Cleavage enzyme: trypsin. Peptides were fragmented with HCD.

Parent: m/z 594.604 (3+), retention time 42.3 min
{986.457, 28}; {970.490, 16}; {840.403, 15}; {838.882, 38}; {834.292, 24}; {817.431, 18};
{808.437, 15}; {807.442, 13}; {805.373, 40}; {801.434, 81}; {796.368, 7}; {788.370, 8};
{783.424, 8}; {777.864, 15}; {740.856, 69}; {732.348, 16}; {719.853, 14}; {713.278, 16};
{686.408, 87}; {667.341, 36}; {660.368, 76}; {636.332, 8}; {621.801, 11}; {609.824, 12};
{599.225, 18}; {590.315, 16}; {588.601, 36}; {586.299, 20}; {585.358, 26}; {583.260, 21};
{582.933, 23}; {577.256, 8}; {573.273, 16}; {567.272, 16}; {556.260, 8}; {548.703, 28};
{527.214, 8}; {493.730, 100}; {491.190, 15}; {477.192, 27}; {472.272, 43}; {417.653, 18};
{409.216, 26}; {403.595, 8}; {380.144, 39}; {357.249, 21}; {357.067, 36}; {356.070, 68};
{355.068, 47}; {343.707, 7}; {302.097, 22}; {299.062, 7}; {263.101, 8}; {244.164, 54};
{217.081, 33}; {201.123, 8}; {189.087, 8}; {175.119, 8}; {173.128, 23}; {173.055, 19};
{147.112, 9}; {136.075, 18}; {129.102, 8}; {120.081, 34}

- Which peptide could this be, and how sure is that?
  DGEM(ox)DRNFDTLDLPK
Confidence in the match: 99%

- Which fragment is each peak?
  {"147.112": "y(1)", "244.164": "y(2)", "357.249": "y(3)", "472.272": "y(4)", "585.358": "y(5)", "686.408": "y(6)", "343.707": "y(6) 2+", "801.434": "y(7)", "609.824": "y(10) 2+", "667.341": "y(11) 2+", "740.856": "y(12) 2+", "805.373": "y(13) 2+", "556.260": "y(14) 3+", "173.055": "b(2)", "302.097": "b(3)", "834.292": "b(7)", "417.653": "b(7) 2+", "491.190": "b(8) 2+", "548.703": "b(9) 2+", "599.225": "b(10) 2+", "713.278": "b(12) 2+", "129.102": "y(1)-H2O", "783.424": "y(7)-H2O", "732.348": "y(12)-NH3 2+", "796.368": "y(13)-H2O 2+", "573.273": "p-CH4SO 3+", "588.601": "p-H2O 3+", "189.087": "internal DT-CO", "217.081": "internal DT", "263.101": "internal FD", "120.081": "Imm-F"}